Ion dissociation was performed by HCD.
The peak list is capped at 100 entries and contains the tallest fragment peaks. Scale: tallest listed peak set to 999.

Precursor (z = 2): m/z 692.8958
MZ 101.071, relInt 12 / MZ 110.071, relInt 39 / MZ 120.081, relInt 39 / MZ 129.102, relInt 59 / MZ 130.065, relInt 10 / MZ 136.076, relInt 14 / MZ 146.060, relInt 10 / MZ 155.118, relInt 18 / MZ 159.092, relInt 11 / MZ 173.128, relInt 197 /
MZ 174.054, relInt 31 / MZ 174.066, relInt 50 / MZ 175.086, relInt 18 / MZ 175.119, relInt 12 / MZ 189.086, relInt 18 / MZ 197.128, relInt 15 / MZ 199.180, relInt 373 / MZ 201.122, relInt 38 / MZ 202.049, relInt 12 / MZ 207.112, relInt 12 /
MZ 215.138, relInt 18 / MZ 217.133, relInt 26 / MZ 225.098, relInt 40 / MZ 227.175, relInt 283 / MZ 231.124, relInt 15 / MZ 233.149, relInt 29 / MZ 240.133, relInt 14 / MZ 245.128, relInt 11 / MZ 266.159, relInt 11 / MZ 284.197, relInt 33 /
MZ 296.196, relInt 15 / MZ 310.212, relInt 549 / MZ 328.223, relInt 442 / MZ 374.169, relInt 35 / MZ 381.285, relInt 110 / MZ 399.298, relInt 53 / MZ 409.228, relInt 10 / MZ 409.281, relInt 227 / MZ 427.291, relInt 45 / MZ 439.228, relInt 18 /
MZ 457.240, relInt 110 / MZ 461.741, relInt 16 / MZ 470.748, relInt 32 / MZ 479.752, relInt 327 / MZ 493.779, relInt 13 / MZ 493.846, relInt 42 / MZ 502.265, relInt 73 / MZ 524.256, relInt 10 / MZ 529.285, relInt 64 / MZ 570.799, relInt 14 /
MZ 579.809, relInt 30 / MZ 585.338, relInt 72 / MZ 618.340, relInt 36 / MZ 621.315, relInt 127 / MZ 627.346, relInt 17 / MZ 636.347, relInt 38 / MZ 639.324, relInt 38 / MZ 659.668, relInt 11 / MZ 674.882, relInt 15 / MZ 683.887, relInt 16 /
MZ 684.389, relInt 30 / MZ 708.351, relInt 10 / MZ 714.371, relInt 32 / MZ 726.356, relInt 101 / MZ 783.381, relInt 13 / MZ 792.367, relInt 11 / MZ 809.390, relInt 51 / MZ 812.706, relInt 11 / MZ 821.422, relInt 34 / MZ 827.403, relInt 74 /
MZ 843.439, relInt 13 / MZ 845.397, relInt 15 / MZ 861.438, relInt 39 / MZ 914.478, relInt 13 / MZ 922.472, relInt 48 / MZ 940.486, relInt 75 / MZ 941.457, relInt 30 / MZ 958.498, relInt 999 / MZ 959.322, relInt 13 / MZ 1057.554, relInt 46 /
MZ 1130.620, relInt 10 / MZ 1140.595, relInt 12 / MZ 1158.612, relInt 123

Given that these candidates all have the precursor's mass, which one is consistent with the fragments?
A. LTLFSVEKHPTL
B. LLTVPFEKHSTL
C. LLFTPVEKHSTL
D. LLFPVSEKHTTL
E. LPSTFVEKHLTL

Selected: B, LLTVPFEKHSTL.

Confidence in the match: 99%
Fragment ions: immonium H at 110.07, immonium F at 120.08, int. TV-CO at 173.13, int. ST at 189.09, int. VP at 197.13, a2 at 199.18, int. TV at 201.12, y2-H2O at 215.14, int. PF-CO at 217.13, int. HS at 225.10, b2 at 227.18, y2 at 233.15, int. PF at 245.13, int. KH at 266.16, b3-H2O at 310.21, b3 at 328.22, int. PFE at 374.17, a4 at 399.30, b4-H2O at 409.28, b4 at 427.29, y4-H2O at 439.23, y4 at 457.24, y8-H2O^2+ at 470.75, y8^2+ at 479.75, int. PFEK at 502.27, y9^2+ at 529.29, y10-H2O^2+ at 570.80, y10^2+ at 579.81, y5 at 585.34, b11-H2O^2+ at 618.34, b11^2+ at 627.35, y11^2+ at 636.35, int. PFEKH at 639.32, p-H2O^2+ at 683.89, y6 at 714.37, int. PFEKHS at 726.36, y7-H2O at 843.44, y7 at 861.44, y8-H2O at 940.49, y8 at 958.50, y9 at 1057.55, y10-H2O at 1140.60, y10 at 1158.61